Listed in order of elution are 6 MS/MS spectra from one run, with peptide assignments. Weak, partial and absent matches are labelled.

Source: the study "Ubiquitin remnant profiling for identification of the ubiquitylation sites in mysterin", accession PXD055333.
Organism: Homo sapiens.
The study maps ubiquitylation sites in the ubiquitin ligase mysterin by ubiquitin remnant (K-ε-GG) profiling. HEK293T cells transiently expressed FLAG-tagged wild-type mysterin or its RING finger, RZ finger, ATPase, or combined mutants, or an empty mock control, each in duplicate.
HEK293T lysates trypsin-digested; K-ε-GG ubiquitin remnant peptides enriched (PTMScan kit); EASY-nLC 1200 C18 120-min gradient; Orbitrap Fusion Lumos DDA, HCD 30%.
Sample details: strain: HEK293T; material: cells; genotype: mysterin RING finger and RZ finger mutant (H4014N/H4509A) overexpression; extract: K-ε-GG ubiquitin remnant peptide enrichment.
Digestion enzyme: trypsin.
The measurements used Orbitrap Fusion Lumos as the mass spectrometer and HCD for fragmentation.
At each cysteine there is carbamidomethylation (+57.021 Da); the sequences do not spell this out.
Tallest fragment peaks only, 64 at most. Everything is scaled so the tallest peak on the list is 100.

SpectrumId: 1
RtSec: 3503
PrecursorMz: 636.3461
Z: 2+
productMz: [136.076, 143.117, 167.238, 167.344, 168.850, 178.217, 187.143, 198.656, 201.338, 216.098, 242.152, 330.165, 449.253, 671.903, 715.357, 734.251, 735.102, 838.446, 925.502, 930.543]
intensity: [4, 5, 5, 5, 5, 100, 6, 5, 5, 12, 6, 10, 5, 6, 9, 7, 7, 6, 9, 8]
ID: unidentified

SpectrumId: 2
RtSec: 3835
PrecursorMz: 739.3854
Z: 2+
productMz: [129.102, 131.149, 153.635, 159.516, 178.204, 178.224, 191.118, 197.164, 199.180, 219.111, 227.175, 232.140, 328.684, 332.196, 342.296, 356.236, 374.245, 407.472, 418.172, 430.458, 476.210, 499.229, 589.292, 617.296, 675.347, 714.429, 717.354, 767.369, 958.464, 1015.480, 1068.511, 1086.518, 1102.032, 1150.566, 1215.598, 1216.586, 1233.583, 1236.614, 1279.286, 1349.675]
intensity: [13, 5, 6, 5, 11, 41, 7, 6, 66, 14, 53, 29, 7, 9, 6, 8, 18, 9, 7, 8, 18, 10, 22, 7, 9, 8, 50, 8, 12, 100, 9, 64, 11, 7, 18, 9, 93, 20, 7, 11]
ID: no confident match

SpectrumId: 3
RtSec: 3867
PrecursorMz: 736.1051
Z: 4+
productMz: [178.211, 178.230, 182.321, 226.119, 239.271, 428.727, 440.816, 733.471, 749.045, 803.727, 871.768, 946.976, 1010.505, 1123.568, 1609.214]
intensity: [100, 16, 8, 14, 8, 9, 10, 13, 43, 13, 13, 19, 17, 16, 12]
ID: not identified

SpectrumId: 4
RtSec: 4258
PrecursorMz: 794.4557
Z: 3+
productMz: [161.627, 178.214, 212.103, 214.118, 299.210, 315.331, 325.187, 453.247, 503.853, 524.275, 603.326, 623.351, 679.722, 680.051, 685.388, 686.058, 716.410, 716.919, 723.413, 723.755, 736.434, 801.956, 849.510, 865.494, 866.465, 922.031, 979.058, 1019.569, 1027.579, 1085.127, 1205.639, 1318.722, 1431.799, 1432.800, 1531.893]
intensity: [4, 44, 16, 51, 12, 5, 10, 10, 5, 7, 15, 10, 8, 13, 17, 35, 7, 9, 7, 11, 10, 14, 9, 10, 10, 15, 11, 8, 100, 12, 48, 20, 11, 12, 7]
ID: no reliable match

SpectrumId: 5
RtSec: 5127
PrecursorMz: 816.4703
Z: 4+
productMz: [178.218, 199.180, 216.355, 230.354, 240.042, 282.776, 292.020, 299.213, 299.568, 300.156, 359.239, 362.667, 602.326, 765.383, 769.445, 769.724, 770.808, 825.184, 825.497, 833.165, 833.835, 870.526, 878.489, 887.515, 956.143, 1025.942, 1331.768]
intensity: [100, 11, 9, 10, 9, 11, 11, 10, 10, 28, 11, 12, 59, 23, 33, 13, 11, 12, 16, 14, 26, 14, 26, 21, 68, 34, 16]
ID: unassigned

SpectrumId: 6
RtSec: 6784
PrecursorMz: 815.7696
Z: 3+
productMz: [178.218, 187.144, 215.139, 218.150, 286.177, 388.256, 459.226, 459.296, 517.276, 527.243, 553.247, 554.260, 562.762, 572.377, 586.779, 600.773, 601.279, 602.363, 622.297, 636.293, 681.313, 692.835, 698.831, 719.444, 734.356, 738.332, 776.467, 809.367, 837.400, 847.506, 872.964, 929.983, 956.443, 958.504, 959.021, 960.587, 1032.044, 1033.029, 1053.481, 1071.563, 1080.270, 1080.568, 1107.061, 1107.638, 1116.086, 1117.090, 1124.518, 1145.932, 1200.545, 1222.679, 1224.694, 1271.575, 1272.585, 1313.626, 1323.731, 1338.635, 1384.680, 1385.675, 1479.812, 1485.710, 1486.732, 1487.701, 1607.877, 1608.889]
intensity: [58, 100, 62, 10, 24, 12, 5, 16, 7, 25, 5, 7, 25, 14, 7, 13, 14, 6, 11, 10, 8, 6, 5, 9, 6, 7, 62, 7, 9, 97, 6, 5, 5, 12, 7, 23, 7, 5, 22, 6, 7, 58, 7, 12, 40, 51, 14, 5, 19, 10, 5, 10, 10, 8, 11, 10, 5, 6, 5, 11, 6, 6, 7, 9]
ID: no peptide assigned